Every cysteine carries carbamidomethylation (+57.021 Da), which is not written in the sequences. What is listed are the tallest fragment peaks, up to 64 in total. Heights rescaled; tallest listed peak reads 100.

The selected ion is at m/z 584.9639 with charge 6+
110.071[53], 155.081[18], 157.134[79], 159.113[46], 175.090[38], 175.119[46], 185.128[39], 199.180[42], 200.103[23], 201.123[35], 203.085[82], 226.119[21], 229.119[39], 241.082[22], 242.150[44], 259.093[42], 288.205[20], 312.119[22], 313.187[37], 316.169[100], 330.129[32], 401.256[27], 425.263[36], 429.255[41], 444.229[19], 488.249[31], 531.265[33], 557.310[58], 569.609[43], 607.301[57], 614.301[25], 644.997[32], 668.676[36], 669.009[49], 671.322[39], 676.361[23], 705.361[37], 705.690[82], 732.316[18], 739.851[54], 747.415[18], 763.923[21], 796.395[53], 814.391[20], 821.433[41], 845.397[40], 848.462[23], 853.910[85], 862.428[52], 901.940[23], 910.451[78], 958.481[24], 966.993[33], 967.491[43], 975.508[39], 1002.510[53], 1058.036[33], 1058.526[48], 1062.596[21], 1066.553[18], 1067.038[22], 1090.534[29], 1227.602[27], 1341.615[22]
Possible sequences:
1) MALIQMGSVEEAIQALIDLHNHDLGENHHLR (very strong, 99%)
Modified residues: none
Precursor error: -0.1 ppm
Explained intensity: 78%
Bonds covered: 19 of 30
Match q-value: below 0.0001
Source protein: Polypyrimidine tract-binding protein 1 (PTBP1, Q8WN55)
Precursor neutral mass: 3503.740 Da
What each peak is:
b3	316.17
y14^2	853.91
b2	203.09
internal AL-CO	157.13
y15^2	910.45
b5	557.31
y15^3	607.30
y12^2	739.85
y13^2	796.40
immonium H	110.07
y17^2	1002.51
y7	862.43
y17^3 isotope	669.01
y1	175.12
internal IQ	242.15
y16^2 isotope	967.49
y14^3	569.61
internal EE	259.09
b4	429.26
y7-NH3	845.40
y11^2	671.32
internal AL	185.13
y8	975.51
internal VE	229.12
a2	175.09
internal AIQ	313.19
y17^3	668.68
y3	425.26
internal VE-CO	201.12
y13^3	531.27
y16^2	966.99
y18-NH3^2	1058.04
internal EEA	330.13
y16^3	645.00
y9	1090.53
y10	1227.60
a4	401.26
y10^2	614.30
y8-NH3	958.48
internal QA	200.10
y15-NH3^2	901.94
y5	676.36
internal EEA-H2O	312.12
internal EE-H2O	241.08
y2	288.21
b8-H2O	814.39

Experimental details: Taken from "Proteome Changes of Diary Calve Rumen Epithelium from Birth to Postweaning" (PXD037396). The sample analysed here came from Bos taurus. The sample: strain: Holstein; material: rumen epithelium. Proteolytic enzyme: trypsin. Data were collected with HCD fragmentation on Q Exactive HF.